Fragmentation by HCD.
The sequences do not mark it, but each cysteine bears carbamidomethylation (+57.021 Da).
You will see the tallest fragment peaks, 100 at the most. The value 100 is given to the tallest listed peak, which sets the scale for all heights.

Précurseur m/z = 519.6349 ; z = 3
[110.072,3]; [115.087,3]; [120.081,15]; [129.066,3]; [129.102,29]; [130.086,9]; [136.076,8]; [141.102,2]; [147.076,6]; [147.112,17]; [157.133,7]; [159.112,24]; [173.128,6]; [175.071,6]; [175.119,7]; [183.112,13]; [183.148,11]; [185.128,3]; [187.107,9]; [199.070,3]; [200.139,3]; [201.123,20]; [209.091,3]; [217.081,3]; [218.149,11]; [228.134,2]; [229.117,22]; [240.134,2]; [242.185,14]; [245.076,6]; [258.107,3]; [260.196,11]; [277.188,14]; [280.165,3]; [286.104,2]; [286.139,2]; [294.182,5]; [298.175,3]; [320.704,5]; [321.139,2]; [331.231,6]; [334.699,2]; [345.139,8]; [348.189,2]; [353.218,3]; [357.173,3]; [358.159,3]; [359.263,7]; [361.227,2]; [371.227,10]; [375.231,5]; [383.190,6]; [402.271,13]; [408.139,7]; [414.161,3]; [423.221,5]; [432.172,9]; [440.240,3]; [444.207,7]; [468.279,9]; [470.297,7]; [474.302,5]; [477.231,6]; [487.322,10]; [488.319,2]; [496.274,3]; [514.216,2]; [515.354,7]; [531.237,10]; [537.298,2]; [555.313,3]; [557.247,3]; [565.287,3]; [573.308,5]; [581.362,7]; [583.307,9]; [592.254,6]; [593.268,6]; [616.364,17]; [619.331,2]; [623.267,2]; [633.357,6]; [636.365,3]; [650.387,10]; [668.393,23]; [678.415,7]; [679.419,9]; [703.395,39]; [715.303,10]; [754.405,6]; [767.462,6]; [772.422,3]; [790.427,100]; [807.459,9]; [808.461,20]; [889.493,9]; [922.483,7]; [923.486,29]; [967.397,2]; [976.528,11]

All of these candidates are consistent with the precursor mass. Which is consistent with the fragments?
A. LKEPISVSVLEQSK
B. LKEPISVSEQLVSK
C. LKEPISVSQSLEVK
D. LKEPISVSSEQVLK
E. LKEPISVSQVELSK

The peptide is LKEPISVSSEQVLK (D).

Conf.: very strong, 99%
Interpreted peaks:
* 129.102 = y1-H2O+
* 130.086 = y1-NH3+
* 147.112 = y1+
* 242.185 = b2+
* 260.196 = y2+
* 280.165 = int PIS-H2O
* 298.175 = int PIS
* 334.699 = b6++
* 345.139 = int SEQ
* 353.218 = b3-H2O+
* 357.173 = int EQV
* 359.263 = y3+
* 371.227 = b3+
* 375.231 = b7-H2O++
* 432.172 = int SSEQ
* 444.207 = int SEQV
* 468.279 = b4+
* 470.297 = y4-NH3+
* 487.322 = y4+
* 581.362 = b5+
* 616.364 = y5+
* 650.387 = b6-H2O+
* 668.393 = b6+
* 703.395 = y6+
* 767.462 = b7+
* 772.422 = y7-H2O+
* 790.427 = y7+
* 889.493 = y8+
* 976.528 = y9+